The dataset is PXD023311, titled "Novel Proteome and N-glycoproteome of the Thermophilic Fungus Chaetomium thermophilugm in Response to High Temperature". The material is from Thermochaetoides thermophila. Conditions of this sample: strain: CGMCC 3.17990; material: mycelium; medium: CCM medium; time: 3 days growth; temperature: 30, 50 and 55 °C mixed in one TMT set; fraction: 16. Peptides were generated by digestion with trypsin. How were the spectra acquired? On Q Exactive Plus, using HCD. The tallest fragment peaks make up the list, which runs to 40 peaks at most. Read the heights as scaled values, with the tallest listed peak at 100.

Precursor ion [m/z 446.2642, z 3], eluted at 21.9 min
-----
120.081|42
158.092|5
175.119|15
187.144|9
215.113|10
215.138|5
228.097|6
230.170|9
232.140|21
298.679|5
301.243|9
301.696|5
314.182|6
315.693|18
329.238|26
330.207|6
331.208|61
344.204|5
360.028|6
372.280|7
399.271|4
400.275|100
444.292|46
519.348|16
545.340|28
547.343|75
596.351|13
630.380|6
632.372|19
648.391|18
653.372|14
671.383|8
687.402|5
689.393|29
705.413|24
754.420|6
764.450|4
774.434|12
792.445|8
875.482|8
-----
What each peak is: 120.08 is imm F, 158.09 is y1-NH3, 175.12 is y1, 187.14 is internal TL-CO, 215.11 is y2-NH3, 215.14 is internal TL, 230.17 is whole tag, 232.14 is y2, 301.24 is a1, 314.18 is y3-NH3, 329.24 is b1, 331.21 is y3, 372.28 is a2, 400.28 is b2, 444.29 is y4, 519.35 is a3, 545.34 is y5, 547.34 is b3, 630.38 is b4-H2O, 632.37 is y6, 648.39 is b4, 671.38 is y7-H2O, 687.40 is b5-H2O, 689.39 is y7, 705.41 is b5, 764.45 is a6, 774.43 is b6-H2O, 792.45 is b6, 875.48 is b7-H2O
Peptide call: (tmt)-VAFTGSTLVGR (confidence 99%)
PTMs: a TMT 6/10/11-plex tag on the N-terminus
Precursor mass error: -0.4 ppm
Backbone bonds with an ion: 10 of 10
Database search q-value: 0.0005
Organism: Chaetomium thermophilum
Neutral mass: 1335.771 Da
Order not fixed by the main ion series: none